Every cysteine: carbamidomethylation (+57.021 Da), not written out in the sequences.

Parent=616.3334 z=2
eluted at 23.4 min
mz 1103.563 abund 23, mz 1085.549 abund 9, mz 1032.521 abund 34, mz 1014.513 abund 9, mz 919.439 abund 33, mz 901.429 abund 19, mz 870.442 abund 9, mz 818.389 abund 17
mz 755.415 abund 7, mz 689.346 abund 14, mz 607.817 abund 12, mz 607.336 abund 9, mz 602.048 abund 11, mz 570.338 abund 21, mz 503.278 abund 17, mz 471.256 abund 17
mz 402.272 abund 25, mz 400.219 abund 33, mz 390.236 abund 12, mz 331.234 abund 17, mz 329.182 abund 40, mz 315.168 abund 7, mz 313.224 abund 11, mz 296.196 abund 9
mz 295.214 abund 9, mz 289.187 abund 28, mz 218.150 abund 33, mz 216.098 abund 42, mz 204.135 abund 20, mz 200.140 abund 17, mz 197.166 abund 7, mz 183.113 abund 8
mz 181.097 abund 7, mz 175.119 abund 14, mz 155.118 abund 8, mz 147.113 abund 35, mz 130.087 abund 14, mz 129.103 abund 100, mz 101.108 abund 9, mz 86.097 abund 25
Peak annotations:
  147.11 y1
  218.15 y2
  331.23 y3
  503.28 y5
  689.35 y7
  818.39 y8
  919.44 y9
  1032.52 y10
  1103.56 y11
  200.14 b2
  313.22 b3
  901.43 b9
  1014.51 b10
  1085.55 b11
  129.10 y1-18
  130.09 y1-17
  183.11 b2-17
  295.21 b3-18
  296.20 b3-17
  101.11 a1
  607.82 precursor-17^2
  86.10 imm(L/I)
Putative IDs:
- KALTEADGDLAK, confident
Modifications: none; Theoretical neutral mass: 1230.6456 Da; Precursor mass error: +5.4 ppm; Bond coverage: 9 of 11; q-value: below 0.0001

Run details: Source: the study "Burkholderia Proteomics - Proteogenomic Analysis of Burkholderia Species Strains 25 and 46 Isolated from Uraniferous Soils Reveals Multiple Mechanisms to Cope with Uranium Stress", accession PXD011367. Sample organism: Burkholderia sp. H5.7(2011). Conditions of this sample: strain: SRS-46; genome: SAMN08567954; material: cells; treatment: uranyl nitrate; dose: 1000 µM uranium; time: 1 day; medium: 4 M medium with 0.04% yeast extract. The digest was prepared with trypsin. Spectra were acquired on Q Exactive.